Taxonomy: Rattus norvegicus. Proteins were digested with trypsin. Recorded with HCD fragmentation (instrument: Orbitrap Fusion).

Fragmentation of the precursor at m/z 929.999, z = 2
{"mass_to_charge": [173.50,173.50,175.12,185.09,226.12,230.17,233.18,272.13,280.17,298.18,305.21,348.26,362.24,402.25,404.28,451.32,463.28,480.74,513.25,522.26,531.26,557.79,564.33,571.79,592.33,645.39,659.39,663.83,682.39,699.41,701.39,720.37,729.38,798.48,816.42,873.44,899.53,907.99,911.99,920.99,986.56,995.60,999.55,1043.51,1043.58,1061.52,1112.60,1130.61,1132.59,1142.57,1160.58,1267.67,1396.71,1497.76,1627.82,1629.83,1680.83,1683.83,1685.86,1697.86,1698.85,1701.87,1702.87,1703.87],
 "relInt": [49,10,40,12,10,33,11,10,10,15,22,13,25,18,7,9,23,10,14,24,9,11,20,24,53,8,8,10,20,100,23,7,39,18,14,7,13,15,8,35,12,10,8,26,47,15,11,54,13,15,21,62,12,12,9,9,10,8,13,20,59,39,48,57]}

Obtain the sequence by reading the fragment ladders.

The precursor, m/z 929.999 with charge state 2+, has neutral mass 1857.983 Da.

y ladder from the C-terminus, baseline water + proton = 19.018:
y1 175.12: +156.10 = R
y3 402.25: +227.13 = tentatively A + R, or L/I + N, or Q + V, order unknown
y ion 699.41: +297.16 = an unresolved gap
y ion 798.48: +99.07 = V
y ion 899.53: +101.05 = T
y ion 986.56: +87.03 = S
y ion 1043.58: +57.02 = G
y ion 1130.61: +87.03 = S
y ion 1267.67: +137.06 = H
y ion 1396.71: +129.04 = E
y ion 1497.76: +101.05 = T
Delta (MH+ - last y): 361.23 = G with the terminal +304.21

Reading the b ions from the N-terminus, with a proton (1.007) as the start:
b1 362.24: +361.23 = G with the terminal +304.21
b2 463.28: +101.04 = T
b3 592.33: +129.05 = E
b4 729.38: +137.05 = H
b5 816.42: +87.04 = S
b6 873.44: +57.02 = G
b8 1061.52: +188.08 = tentatively G + M, or S + T, order unknown
b9 1160.58: +99.06 = V

These singly charged ions give only part of the sequence: (tmtpro)-GTEHSGSTV[gap 297.16][gap 227.13]R.

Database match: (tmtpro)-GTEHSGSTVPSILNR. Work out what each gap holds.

Gap 297.16 -> PSI (297.169)
Gap 227.13 -> LN (227.127)
Whole peptide: calculated 1857.987 Da, measured 1857.983.

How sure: confident, 99%
Fragment assignments: y1 at 175.12, internal PS at 185.09, y2-NH3 at 272.13, internal TVP-H2O at 280.17, internal TVP at 298.18, tag ion at 305.21, b1 at 362.24, y3 at 402.25, b2 at 463.28, b7^2 at 480.74, b8-H2O^2 at 522.26, b8^2 at 531.26, a3 at 564.33, b9-H2O^2 at 571.79, b3 at 592.33, b11-H2O^2 at 663.83, y6-NH3 at 682.39, y6 at 699.41, a4 at 701.39, b12-H2O^2 at 720.37, b4 at 729.38, y7 at 798.48, b5 at 816.42, b6 at 873.44, y8 at 899.53, parent-H2O^2 at 920.99, y9 at 986.56, b8-H2O at 1043.51, y10 at 1043.58, b8 at 1061.52, y11-H2O at 1112.60, y11 at 1130.61, a9 at 1132.59, b9-H2O at 1142.57, b9 at 1160.58, y12 at 1267.67, y13 at 1396.71, y14 at 1497.76